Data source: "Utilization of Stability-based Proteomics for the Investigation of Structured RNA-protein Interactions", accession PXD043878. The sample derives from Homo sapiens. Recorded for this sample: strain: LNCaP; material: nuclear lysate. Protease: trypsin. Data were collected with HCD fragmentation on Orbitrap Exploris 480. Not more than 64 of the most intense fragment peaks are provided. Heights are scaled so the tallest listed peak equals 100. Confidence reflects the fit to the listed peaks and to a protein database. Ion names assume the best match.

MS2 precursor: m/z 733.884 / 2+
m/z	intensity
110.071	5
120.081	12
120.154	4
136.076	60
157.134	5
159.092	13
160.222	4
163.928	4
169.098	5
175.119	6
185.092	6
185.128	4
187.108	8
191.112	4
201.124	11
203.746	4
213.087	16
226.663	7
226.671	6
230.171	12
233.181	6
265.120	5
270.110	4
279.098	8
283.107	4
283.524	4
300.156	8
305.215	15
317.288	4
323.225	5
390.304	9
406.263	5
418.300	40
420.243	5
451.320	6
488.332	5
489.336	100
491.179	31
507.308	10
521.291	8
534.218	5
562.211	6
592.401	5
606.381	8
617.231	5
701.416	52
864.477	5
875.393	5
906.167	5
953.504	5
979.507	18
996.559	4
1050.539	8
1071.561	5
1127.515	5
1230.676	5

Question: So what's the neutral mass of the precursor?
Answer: With 1.00728 as the proton mass, (m/z − 1.00728) × 2 = 1465.753 Da.

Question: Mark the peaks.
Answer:
b1 +(tmtpro)-L 418.300
b2 +A 489.336
b4 +PD 701.416
b5 +Y 864.477
b6 +D 979.507
b7 +A 1050.539
a1 390.304
AL-CO internal 157.134
AP internal 169.098
PD-CO internal 185.092
AL internal 185.128
PD internal 213.087
DY internal 279.098
DAL internal 300.156
PDYD internal 491.179
PDYDA internal 562.211
imm Y 136.076
tag ion 305.215

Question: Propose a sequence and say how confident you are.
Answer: (tmtpro)-LAPDYDALDVA
Certainty: secure